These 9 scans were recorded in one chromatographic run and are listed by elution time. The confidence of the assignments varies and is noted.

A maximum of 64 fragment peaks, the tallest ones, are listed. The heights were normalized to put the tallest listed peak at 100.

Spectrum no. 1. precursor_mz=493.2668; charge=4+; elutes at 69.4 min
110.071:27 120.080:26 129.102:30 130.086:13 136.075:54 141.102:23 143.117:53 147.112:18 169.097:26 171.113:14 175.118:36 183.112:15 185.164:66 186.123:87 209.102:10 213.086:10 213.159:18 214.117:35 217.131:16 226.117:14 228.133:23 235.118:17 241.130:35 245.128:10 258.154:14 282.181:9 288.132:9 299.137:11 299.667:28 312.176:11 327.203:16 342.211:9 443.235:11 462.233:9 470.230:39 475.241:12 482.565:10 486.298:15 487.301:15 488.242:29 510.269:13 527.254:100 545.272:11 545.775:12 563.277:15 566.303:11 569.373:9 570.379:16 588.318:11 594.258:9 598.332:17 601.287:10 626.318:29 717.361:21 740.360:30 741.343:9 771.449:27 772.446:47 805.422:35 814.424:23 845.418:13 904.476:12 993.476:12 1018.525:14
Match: TRPDGVNVINVGK[Carbamidomethyl]TWEK (0.75)
Observed mass: 1969.038 Da
What each peak is:
110.071 27 ?
120.080 26 ?
129.102 30 y1-H2O
130.086 13 y1-NH3
136.075 54 ?
141.102 23 ?
143.117 53 ?
147.112 18 y1
169.097 26 ?
171.113 14 ?
175.118 36 ?
183.112 15 ?
185.164 66 ?
186.123 87 ?
209.102 10 ?
213.086 10 ?
213.159 18 ?
214.117 35 ?
217.131 16 ?
226.117 14 ?
228.133 23 ?
235.118 17 ?
241.130 35 b2-NH3
245.128 10 ?
258.154 14 b2
282.181 9 ?
288.132 9 ?
299.137 11 ?
299.667 28 ?
312.176 11 ?
327.203 16 int. NVI
342.211 9 int. VGK[Carbamidomethyl]
443.235 11 ?
462.233 9 y3
470.230 39 b4
475.241 12 ?
482.565 10 ?
486.298 15 ?
487.301 15 ?
488.242 29 ?
510.269 13 ?
527.254 100 b5
545.272 11 y4-H2O
545.775 12 ?
563.277 15 y4
566.303 11 y9²⁺
569.373 9 ?
570.379 16 ?
588.318 11 ?
594.258 9 ?
598.332 17 ?
601.287 10 ?
626.318 29 b6
717.361 21 ?
740.360 30 b7
741.343 9 ?
771.449 27 ?
772.446 47 ?
805.422 35 y6
814.424 23 ?
845.418 13 ?
904.476 12 y7
993.476 12 ?
1018.525 14 y8

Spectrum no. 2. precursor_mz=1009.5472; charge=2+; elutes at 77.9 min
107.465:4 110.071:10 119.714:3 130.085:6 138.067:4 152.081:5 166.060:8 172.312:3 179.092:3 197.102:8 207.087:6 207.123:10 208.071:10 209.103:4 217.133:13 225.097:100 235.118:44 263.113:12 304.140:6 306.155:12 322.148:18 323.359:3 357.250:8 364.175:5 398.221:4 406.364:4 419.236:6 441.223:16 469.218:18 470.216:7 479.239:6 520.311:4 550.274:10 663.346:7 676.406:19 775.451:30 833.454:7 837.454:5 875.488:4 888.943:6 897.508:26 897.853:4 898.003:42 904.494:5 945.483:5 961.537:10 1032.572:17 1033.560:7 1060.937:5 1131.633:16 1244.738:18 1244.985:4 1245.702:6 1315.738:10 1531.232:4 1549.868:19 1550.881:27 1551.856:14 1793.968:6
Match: unknown
Observed mass: 2017.080 Da

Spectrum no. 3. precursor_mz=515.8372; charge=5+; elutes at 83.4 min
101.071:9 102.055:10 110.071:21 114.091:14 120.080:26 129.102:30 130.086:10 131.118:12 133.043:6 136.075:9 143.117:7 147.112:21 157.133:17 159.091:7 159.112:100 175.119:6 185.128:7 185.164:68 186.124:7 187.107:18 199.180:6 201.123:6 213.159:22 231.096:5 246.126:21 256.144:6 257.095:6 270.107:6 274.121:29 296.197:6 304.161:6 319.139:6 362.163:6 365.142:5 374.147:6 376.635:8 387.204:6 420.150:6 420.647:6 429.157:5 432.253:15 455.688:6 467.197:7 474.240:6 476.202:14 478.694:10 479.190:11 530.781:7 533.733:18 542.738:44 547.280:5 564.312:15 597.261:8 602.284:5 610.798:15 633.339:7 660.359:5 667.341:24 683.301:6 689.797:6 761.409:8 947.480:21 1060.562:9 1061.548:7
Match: SVEMHHETLEQGLPGDNVGFNVK and a calcium ion in place of two protons (+37.947 Da), position not fixed by the fragments (0.40)
Observed mass: 2574.150 Da
What each peak is:
101.071 9 Imm-Q
102.055 10 Imm-E
110.071 21 Imm-H
114.091 14 ?
120.080 26 Imm-F
129.102 30 y1-H2O
130.086 10 y1-NH3
131.118 12 ?
133.043 6 ?
136.075 9 ?
143.117 7 ?
147.112 21 y1
157.133 17 ?
159.091 7 ?
159.112 100 a2
175.119 6 ?
185.128 7 ?
185.164 68 ?
186.124 7 ?
187.107 18 b2
199.180 6 ?
201.123 6 ?
213.159 22 ?
231.096 5 ?
246.126 21 ?
256.144 6 ?
257.095 6 ?
270.107 6 ?
274.121 29 ?
296.197 6 ?
304.161 6 ?
319.139 6 int. GFN
362.163 6 ?
365.142 5 ?
374.147 6 ?
376.635 8 ?
387.204 6 ?
420.150 6 ?
420.647 6 ?
429.157 5 ?
432.253 15 ?
455.688 6 ?
467.197 7 b8-H2O²⁺
474.240 6 ?
476.202 14 b8²⁺
478.694 10 ?
479.190 11 ?
530.781 7 ?
533.733 18 y10-H2O²⁺
542.738 44 y10²⁺
547.280 5 y5-NH3
564.312 15 y5
597.261 8 b10²⁺
602.284 5 ?
610.798 15 ?
633.339 7 ?
660.359 5 ?
667.341 24 ?
683.301 6 y13-NH3²⁺
689.797 6 b12²⁺
761.409 8 ?
947.480 21 ?
1060.562 9 ?
1061.548 7 ?

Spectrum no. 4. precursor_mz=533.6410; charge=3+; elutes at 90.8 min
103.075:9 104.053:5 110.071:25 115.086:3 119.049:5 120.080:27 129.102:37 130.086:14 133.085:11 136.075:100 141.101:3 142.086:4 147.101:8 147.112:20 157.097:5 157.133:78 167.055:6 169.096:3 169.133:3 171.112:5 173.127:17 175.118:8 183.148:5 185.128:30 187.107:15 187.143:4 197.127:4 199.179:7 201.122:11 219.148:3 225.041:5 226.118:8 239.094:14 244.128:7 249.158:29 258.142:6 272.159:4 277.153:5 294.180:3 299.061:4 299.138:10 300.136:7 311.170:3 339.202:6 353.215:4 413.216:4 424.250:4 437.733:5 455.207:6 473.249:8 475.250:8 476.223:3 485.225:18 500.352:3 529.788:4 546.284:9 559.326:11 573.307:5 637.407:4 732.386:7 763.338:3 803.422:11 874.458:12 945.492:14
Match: AILGVSLAASRAAAAEK (0.90)
Modified residues: none
Error: -8.7 ppm
Intensity explained: 33%
From protein: Enolase 1 (ENO1, P00924)
Observed mass: 1597.901 Da
Stretches of unproven order: A1-I2, L3-V5, S10-E16
What each peak is:
103.075 9 ?
104.053 5 ?
110.071 25 ?
115.086 3 ?
119.049 5 ?
120.080 27 ?
129.102 37 y1-H2O
130.086 14 y1-NH3
133.085 11 ?
136.075 100 ?
141.101 3 ?
142.086 4 ?
147.101 8 ?
147.112 20 y1
157.097 5 ?
157.133 78 a2
167.055 6 ?
169.096 3 ?
169.133 3 ?
171.112 5 ?
173.127 17 ?
175.118 8 ?
183.148 5 ?
185.128 30 b2
187.107 15 ?
187.143 4 ?
197.127 4 ?
199.179 7 ?
201.122 11 ?
219.148 3 ?
225.041 5 ?
226.118 8 ?
239.094 14 ?
244.128 7 ?
249.158 29 ?
258.142 6 y2-H2O
272.159 4 ?
277.153 5 ?
294.180 3 ?
299.061 4 ?
299.138 10 ?
300.136 7 ?
311.170 3 ?
339.202 6 ?
353.215 4 ?
413.216 4 ?
424.250 4 ?
437.733 5 y9²⁺
455.207 6 ?
473.249 8 y10²⁺
475.250 8 ?
476.223 3 ?
485.225 18 ?
500.352 3 ?
529.788 4 y11²⁺
546.284 9 ?
559.326 11 ?
573.307 5 y12²⁺
637.407 4 ?
732.386 7 ?
763.338 3 ?
803.422 11 y8
874.458 12 y9
945.492 14 y10

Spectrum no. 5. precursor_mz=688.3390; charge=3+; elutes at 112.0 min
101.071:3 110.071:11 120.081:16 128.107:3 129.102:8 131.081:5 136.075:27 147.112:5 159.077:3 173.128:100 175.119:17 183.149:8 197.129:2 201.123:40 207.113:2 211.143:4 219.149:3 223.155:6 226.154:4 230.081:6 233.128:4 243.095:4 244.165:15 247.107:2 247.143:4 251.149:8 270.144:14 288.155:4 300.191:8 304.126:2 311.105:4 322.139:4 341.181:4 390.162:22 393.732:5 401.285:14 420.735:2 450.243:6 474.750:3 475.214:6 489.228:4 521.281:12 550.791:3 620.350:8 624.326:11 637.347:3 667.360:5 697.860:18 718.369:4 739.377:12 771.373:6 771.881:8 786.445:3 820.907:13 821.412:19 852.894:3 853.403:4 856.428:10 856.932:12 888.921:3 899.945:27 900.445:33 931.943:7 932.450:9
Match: SLSAYM[Oxidation]FFANENRD[Methyl]IVR (0.55); else SLSAYM[Oxidation]FFANENR[Methyl]DIVR (0.30)
From protein: High-mobility group nucleosome-binding protein (DASC09_008580, A0AAV5QFM2)
Observed mass: 2061.995 Da
What each peak is (first sequence):
101.071 3 ?
110.071 11 ?
120.081 16 Imm-F
128.107 3 ?
129.102 8 ?
131.081 5 int. SA-CO
136.075 27 Imm-Y
147.112 5 ?
159.077 3 int. SA
173.128 100 a2
175.119 17 y1
183.149 8 ?
197.129 2 ?
201.123 40 b2
207.113 2 ?
211.143 4 ?
219.149 3 ?
223.155 6 ?
226.154 4 ?
230.081 6 ?
233.128 4 ?
243.095 4 ?
244.165 15 ?
247.107 2 ?
247.143 4 ?
251.149 8 ?
270.144 14 b3-H2O
288.155 4 b3
300.191 8 ?
304.126 2 int. SAY-H2O
311.105 4 int. YM[Oxidation]
322.139 4 int. SAY
341.181 4 b4-H2O
390.162 22 ?
393.732 5 y6²⁺
401.285 14 ?
420.735 2 ?
450.243 6 ?
474.750 3 ?
475.214 6 ?
489.228 4 ?
521.281 12 ?
550.791 3 y9²⁺
620.350 8 ?
624.326 11 y10²⁺
637.347 3 ?
667.360 5 ?
697.860 18 y11²⁺
718.369 4 ?
739.377 12 y12-CH4SO²⁺
771.373 6 y12²⁺
771.881 8 y12²⁺ M+1
786.445 3 ?
820.907 13 ?
821.412 19 ?
852.894 3 ?
853.403 4 ?
856.428 10 ?
856.932 12 ?
888.921 3 ?
899.945 27 y15-CH4SO²⁺
900.445 33 y15-CH4SO²⁺ M+1
931.943 7 y15²⁺
932.450 9 y15²⁺ M+1

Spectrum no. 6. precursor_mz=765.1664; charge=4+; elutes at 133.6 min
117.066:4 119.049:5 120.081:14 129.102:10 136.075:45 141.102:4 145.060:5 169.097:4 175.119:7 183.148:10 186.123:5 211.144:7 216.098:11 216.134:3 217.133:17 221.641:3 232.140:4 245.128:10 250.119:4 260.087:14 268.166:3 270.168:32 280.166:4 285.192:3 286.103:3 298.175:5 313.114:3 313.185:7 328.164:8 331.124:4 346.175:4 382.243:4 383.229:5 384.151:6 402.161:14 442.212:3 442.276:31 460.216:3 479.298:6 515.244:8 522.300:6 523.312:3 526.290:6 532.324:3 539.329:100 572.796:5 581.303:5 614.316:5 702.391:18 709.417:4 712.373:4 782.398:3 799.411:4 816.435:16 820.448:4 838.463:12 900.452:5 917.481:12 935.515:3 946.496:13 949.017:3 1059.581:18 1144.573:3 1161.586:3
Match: SGDAAIVK[Carbamidomethyl]FIPSKPLSVEPFTNYPPLGR (0.75)
Observed mass: 3056.636 Da
What each peak is:
117.066 4 a2
119.049 5 ?
120.081 14 Imm-F
129.102 10 ?
136.075 45 Imm-Y
141.102 4 ?
145.060 5 b2
169.097 4 ?
175.119 7 y1
183.148 10 int. IP-CO
186.123 5 ?
211.144 7 int. IP
216.098 11 int. TN
216.134 3 int. SK
217.133 17 int. PF-CO
221.641 3 y4²⁺
232.140 4 y2
245.128 10 int. PF
250.119 4 ?
260.087 14 b3
268.166 3 int. PLG
270.168 32 y5²⁺
280.166 4 int. IPS-H2O
285.192 3 int. VK[Carbamidomethyl]
286.103 3 ?
298.175 5 int. IPS
313.114 3 b4-H2O
313.185 7 int. PSK
328.164 8 int. PFT-H2O
331.124 4 b4
346.175 4 int. PFT
382.243 4 ?
383.229 5 ?
384.151 6 b5-H2O
402.161 14 b5
442.212 3 ?
442.276 31 y4
460.216 3 int. PFTN
479.298 6 ?
515.244 8 b6
522.300 6 y5-NH3
523.312 3 ?
526.290 6 ?
532.324 3 ?
539.329 100 y5
572.796 5 y10-NH3²⁺
581.303 5 y10²⁺
614.316 5 b7
702.391 18 y6
709.417 4 ?
712.373 4 ?
782.398 3 b8-NH3
799.411 4 y7-NH3
816.435 16 y7
820.448 4 ?
838.463 12 ?
900.452 5 y8-NH3
917.481 12 y8
935.515 3 ?
946.496 13 b9
949.017 3 b18²⁺
1059.581 18 b10
1144.573 3 y10-NH3
1161.586 3 ?

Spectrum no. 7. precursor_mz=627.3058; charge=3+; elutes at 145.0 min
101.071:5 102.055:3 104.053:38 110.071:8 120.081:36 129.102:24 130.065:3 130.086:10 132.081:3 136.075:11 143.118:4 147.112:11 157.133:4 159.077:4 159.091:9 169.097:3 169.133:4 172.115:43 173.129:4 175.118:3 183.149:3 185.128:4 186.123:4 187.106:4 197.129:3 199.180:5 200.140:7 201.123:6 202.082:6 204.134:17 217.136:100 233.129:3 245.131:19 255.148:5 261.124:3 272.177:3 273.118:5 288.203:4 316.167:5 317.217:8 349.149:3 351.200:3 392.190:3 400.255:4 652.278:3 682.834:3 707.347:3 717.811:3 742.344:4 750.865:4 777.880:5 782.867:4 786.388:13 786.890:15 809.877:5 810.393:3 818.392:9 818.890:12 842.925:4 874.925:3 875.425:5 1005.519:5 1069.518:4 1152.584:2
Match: MLASNFFAQAEALM[Oxidation]LGK plus a sodium ion in place of a proton (+21.982 Da), site not determined (0.40)
Observed mass: 1878.896 Da
What each peak is:
101.071 5 Imm-Q
102.055 3 ?
104.053 38 Imm-M
110.071 8 ?
120.081 36 Imm-F
129.102 24 y1-H2O
130.065 3 ?
130.086 10 y1-NH3
132.081 3 ?
136.075 11 ?
143.118 4 ?
147.112 11 y1
157.133 4 int. LA-CO
159.077 4 int. AS
159.091 9 ?
169.097 3 ?
169.133 4 ?
172.115 43 ?
173.129 4 ?
175.118 3 ?
183.149 3 ?
185.128 4 int. LA
186.123 4 y2-H2O
187.106 4 y2-NH3
197.129 3 ?
199.180 5 ?
200.140 7 ?
201.123 6 ?
202.082 6 int. SN
204.134 17 y2
217.136 100 a2
233.129 3 int. LM[Oxidation]-CO
245.131 19 b2
255.148 5 ?
261.124 3 int. LM[Oxidation]
272.177 3 ?
273.118 5 int. ASN
288.203 4 ?
316.167 5 b3
317.217 8 y3
349.149 3 int. SNF
351.200 3 ?
392.190 3 ?
400.255 4 y4-CH4SO
652.278 3 ?
682.834 3 ?
707.347 3 ?
717.811 3 ?
742.344 4 ?
750.865 4 ?
777.880 5 ?
782.867 4 y14²⁺
786.388 13 y15-CH4SO²⁺
786.890 15 y15-CH4SO²⁺ M+1
809.877 5 y15-NH3²⁺
810.393 3 ?
818.392 9 y15²⁺
818.890 12 y15²⁺ M+1
842.925 4 ?
874.925 3 y16²⁺
875.425 5 y16²⁺ M+1
1005.519 5 ?
1069.518 4 y10
1152.584 2 ?

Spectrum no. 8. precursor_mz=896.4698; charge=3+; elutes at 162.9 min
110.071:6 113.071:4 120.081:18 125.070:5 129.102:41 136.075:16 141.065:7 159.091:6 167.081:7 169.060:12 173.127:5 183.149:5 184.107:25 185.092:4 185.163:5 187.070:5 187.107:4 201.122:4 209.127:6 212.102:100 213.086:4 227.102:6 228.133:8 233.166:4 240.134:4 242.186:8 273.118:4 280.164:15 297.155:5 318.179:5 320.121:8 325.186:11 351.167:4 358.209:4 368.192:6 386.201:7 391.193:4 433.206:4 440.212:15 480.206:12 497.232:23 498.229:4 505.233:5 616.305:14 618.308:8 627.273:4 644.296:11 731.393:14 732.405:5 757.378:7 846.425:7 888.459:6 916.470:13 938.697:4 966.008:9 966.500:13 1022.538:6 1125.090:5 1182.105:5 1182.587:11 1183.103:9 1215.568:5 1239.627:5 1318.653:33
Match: [Delta:H(2)C(2)]-ANIDGFLVGGASLKPEFVDIINSRE (0.90)
Modified residues: an acetaldehyde adduct on the N-terminus
Error: -3.4 ppm
Intensity explained: 61%
From protein: Triosephosphate isomerase (DASC09_015520, A0AAV5QHG6)
Observed mass: 2686.388 Da
Stretches of unproven order: A1-N2, G9-K14, P15-V18, S23-E25
What each peak is:
110.071 6 ?
113.071 4 ?
120.081 18 Imm-F
125.070 5 ?
129.102 41 ?
136.075 16 ?
141.065 7 ?
159.091 6 ?
167.081 7 ?
169.060 12 ?
173.127 5 int. SL-CO
183.149 5 ?
184.107 25 a2
185.092 4 ?
185.163 5 ?
187.070 5 ?
187.107 4 ?
201.122 4 int. SL
209.127 6 ?
212.102 100 b2
213.086 4 ?
227.102 6 int. PE
228.133 8 int. NI
233.166 4 ?
240.134 4 ?
242.186 8 int. LK
273.118 4 int. GGAS
280.164 15 ?
297.155 5 ?
318.179 5 int. GFL
320.121 8 int. DGF
325.186 11 b3
351.167 4 ?
358.209 4 ?
368.192 6 ?
386.201 7 ?
391.193 4 y3
433.206 4 int. IDGF
440.212 15 b4
480.206 12 b5-NH3
497.232 23 b5
498.229 4 ?
505.233 5 y4
616.305 14 a6
618.308 8 y5
627.273 4 b6-NH3
644.296 11 b6
731.393 14 y6
732.405 5 ?
757.378 7 b7
846.425 7 y7
888.459 6 ?
916.470 13 y17²⁺
938.697 4 ?
966.008 9 y18²⁺
966.500 13 ?
1022.538 6 y19²⁺
1125.090 5 ?
1182.105 5 y22²⁺
1182.587 11 ?
1183.103 9 ?
1215.568 5 ?
1239.627 5 ?
1318.653 33 y11

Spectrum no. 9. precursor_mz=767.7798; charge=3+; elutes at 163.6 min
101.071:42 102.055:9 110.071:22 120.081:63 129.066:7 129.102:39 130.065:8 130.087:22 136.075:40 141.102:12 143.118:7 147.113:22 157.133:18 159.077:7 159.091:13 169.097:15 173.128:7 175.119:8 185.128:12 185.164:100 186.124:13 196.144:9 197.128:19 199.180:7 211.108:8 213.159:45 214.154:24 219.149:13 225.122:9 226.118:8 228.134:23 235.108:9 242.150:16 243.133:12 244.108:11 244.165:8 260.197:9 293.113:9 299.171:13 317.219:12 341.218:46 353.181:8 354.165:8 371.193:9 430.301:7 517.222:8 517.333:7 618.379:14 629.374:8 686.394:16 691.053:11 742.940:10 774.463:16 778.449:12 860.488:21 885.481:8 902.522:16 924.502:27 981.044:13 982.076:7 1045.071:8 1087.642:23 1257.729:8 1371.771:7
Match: LVQIEYALNAVK[Carbamidomethyl]QGVTSLGIK (0.90)
Modified residues: carbamidomethylation on K12
Error: +3.1 ppm
Intensity explained: 68%
From protein: Proteasome core particle subunit alpha 2 (DASC09_019060, A0AAV5QIS3)
Observed mass: 2300.318 Da
Stretches of unproven order: L1-V2, E5-Y6, A10-V11, G14-V15
What each peak is:
101.071 42 Imm-Q
102.055 9 Imm-E
110.071 22 ?
120.081 63 ?
129.066 7 ?
129.102 39 y1-H2O
130.065 8 ?
130.087 22 y1-NH3
136.075 40 Imm-Y
141.102 12 ?
143.118 7 ?
147.113 22 y1
157.133 18 int. AL-CO
159.077 7 ?
159.091 13 ?
169.097 15 ?
173.128 7 ?
175.119 8 ?
185.128 12 int. AL
185.164 100 a2
186.124 13 ?
196.144 9 ?
197.128 19 ?
199.180 7 ?
211.108 8 ?
213.159 45 b2
214.154 24 int. QI-CO
219.149 13 ?
225.122 9 int. IE-H2O
226.118 8 ?
228.134 23 int. VQ
235.108 9 int. YA
242.150 16 int. QI
243.133 12 int. IE
244.108 11 ?
244.165 8 ?
260.197 9 y2
293.113 9 int. EY
299.171 13 int. ALN
317.219 12 y3
341.218 46 b3
353.181 8 ?
354.165 8 ?
371.193 9 ?
430.301 7 y4
517.222 8 ?
517.333 7 y5
618.379 14 y6
629.374 8 y12²⁺
686.394 16 y13²⁺
691.053 11 ?
742.940 10 y14²⁺
774.463 16 y8
778.449 12 y15²⁺
860.488 21 ?
885.481 8 y9-NH3
902.522 16 y9
924.502 27 y17²⁺
981.044 13 y18²⁺
982.076 7 ?
1045.071 8 y19²⁺
1087.642 23 y10
1257.729 8 y12
1371.771 7 y13

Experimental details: Biological source: Saccharomycopsis capsularis. Experimental condition: strain: NRRL Y-17639; genotype: tRNA-Leu(CAG) deletion; material: cells; treatment: sporulation condition; medium: YM agar; time: 24 days at 25 °C. Peptides were generated by digestion with trypsin. Acquisition: HCD on Q Exactive.